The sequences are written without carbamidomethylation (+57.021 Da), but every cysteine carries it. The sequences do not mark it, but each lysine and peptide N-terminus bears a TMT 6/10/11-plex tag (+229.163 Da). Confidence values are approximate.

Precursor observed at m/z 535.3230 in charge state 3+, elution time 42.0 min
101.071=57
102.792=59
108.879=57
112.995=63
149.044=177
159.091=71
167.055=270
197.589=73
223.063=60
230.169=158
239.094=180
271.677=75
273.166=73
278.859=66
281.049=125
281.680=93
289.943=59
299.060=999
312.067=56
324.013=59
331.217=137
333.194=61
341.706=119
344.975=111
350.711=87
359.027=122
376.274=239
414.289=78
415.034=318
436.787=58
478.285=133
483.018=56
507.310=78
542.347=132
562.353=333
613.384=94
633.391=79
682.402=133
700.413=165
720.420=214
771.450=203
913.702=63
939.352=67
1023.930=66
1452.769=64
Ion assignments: 376.27 y1 +K, 562.35 y2 +W, 281.68 y2^2+, 633.39 y3 +A, 720.42 y4 +S, 414.29 b2 +AL, 542.35 b3 +Q, 613.38 b4 +A, 700.41 b5 +S, 771.45 b6 +A, 273.17 y2-NH3^2+, 682.40 b5-H2O, 101.07 imm. Q, 159.09 imm. W, 230.17 cleaved tag
Possible identities:
#1 ALQASALSAWK - 0.99
Modifications: only the fixed ones
Theoretical neutral mass: 1602.9499 Da
Error: -1.7 ppm
Intensity explained: 35%
Backbone bonds with an ion: 9 of 10
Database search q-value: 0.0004
Taxon: Danio rerio

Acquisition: Sample species: Danio rerio. Conditions of this sample: material: liver; extract: IMAC phosphopeptide enrichment; tmt mix: wild type and elovl6 knockout livers. Protease: trypsin. The measurements used Q Exactive Plus as the mass spectrometer and HCD for fragmentation.